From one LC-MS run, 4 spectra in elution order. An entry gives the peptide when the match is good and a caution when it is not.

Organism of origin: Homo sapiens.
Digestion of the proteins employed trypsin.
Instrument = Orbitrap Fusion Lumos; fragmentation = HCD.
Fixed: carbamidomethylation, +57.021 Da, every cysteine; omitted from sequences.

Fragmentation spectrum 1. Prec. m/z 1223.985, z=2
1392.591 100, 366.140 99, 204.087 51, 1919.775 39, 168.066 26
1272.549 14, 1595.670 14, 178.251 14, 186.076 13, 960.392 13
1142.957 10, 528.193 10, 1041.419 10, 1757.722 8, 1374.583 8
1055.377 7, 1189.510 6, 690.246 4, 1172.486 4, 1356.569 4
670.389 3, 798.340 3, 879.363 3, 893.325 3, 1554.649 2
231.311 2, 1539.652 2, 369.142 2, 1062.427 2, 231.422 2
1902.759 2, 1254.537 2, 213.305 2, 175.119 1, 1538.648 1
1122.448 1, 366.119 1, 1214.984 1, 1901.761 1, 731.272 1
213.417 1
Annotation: none
Match: no confident match

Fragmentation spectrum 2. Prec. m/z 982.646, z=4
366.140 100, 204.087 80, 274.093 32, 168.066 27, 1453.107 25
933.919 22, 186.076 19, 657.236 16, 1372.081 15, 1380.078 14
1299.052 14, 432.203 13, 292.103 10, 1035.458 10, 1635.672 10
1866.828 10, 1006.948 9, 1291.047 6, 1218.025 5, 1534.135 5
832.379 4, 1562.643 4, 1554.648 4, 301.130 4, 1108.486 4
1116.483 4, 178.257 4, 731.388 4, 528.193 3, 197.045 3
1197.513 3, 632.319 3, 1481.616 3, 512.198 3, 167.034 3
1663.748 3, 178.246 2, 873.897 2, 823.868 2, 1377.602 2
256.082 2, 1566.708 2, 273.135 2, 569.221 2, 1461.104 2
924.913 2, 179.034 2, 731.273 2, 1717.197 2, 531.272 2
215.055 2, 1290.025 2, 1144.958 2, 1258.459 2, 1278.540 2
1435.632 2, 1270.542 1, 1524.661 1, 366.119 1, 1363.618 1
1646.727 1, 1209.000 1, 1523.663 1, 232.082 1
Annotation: y3 = 432.203, y4 = 531.272, y5 = 632.319, y6 = 731.388, y12 = 1363.618, b2 = 301.130, a2 = 273.135, ox HexNAc-2H2O = 168.066, ox HexNAc-H2O = 186.076, ox HexNAc = 204.087, ox NeuAc-H2O = 274.093, ox NeuAc = 292.103, ox HexHexNAc = 366.140, ox HexHexNAcFuc = 512.198, ox Hex2HexNAc = 528.193, ox HexHexNAcNeuAc = 657.236, Y0 2+ = 832.379, Y1 2+ = 933.919, Y1+Fuc 2+ = 1006.948, Y2 2+ = 1035.458, Y2+Fuc 2+ = 1108.486, Y3 2+ = 1116.483, Y4 2+ = 1197.513, Y5 2+ = 1278.540, Y0 = 1663.748, Y1 = 1866.828
Match: HYTN[Glycan:HexNAc5Hex5Fuc1NeuAc1]SSQDVTVPCR selected as M+1 (strong, 90%)
Share of listed intensity explained: 71%
Cleavages seen: 5 of 13
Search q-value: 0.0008

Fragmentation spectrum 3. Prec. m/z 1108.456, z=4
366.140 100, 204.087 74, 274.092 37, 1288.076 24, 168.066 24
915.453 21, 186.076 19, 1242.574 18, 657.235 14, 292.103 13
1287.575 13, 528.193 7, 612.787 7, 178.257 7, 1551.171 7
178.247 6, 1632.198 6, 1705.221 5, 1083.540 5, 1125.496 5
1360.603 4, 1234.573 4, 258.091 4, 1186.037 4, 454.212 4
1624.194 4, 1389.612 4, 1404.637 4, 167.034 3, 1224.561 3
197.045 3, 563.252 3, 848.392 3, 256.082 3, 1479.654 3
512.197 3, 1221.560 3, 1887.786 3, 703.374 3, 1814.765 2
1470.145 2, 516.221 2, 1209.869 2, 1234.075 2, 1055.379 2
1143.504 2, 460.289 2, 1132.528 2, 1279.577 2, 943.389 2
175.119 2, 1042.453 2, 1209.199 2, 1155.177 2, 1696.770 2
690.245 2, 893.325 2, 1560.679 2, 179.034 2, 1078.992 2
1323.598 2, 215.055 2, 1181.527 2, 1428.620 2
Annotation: y1 = 175.119, y4 = 460.289, y6 = 703.374, y8 = 915.453, b11 = 1181.527, ox HexNAc-2H2O = 168.066, ox HexNAc-H2O = 186.076, ox HexNAc = 204.087, ox NeuAc-H2O = 274.092, ox NeuAc = 292.103, ox HexHexNAc = 366.140, ox Hex2HexNAc = 528.193, ox HexHexNAcNeuAc = 657.235, Y1 2+ = 1279.577, Y5 2+ = 1624.194
Match: GLTFQQNASSM[Oxidation]CVPDQDTAIR with an N-glycan of about 2076 Da, composition not settled (strong, 90%)

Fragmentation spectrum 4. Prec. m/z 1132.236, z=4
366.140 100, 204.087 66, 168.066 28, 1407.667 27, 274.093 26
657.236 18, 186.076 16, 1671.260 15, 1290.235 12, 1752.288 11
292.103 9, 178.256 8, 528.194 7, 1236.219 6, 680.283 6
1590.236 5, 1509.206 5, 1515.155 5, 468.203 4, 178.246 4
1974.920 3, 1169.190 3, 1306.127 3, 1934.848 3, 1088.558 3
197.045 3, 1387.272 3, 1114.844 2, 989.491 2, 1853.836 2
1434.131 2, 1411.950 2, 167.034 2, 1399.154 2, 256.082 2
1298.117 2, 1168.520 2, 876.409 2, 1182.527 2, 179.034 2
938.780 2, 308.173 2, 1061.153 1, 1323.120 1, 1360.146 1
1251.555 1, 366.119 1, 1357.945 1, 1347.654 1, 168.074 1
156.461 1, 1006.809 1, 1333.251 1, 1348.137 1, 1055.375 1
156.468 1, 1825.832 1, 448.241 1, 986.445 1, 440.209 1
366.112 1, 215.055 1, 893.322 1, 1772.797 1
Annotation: y4 = 448.241, b3 = 308.173, b4 = 468.203, b6 = 680.283, b8 = 876.409, b9 = 989.491, b10 = 1088.558, b18 = 1853.836, a4 = 440.209, ox HexNAc-2H2O = 168.066, ox HexNAc-H2O = 186.076, ox HexNAc = 204.087, ox NeuAc-H2O = 274.093, ox NeuAc = 292.103, ox HexHexNAc = 366.140, ox Hex2HexNAc = 528.194, ox HexHexNAcNeuAc = 657.236, Y1 3+ = 938.780, Y5 3+ = 1168.520, Y0 2+ = 1306.127, Y1 2+ = 1407.667, Y2 2+ = 1509.206, Y3 2+ = 1590.236, Y4 2+ = 1671.260, Y5 2+ = 1752.288
Match: LGHCPDPVLVNGEFSSSGPVN[Glycan:HexNAc4Hex5NeuAc1]VSDK selected as M+1 (strong, 90%)
Share of listed intensity explained: 80%
Cleavages seen: 8 of 24
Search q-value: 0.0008
Taxon: Homo sapiens